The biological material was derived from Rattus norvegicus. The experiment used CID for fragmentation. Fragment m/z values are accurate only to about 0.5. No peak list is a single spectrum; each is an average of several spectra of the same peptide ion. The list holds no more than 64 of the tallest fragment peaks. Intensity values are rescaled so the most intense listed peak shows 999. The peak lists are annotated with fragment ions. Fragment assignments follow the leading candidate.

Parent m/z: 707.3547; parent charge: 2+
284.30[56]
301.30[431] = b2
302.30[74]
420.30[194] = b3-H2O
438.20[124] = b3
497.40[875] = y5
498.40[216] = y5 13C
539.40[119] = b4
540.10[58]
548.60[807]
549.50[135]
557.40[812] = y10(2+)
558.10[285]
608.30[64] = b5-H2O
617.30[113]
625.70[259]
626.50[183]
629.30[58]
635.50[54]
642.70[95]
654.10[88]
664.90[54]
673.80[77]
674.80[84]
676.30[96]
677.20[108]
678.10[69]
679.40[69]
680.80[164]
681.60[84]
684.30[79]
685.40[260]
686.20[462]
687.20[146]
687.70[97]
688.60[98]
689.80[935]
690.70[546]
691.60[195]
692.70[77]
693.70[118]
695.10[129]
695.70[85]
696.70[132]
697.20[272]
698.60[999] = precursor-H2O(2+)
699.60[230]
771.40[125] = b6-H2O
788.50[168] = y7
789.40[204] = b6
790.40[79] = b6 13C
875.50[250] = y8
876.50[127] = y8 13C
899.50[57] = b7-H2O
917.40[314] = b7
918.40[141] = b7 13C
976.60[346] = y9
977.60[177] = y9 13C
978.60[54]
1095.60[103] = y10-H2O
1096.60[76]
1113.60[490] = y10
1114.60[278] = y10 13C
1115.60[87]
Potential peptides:
1. YHHTSYKPPAGR | secure
Monoisotopic mass: 1412.6949 Da
Share of listed intensity explained: 48%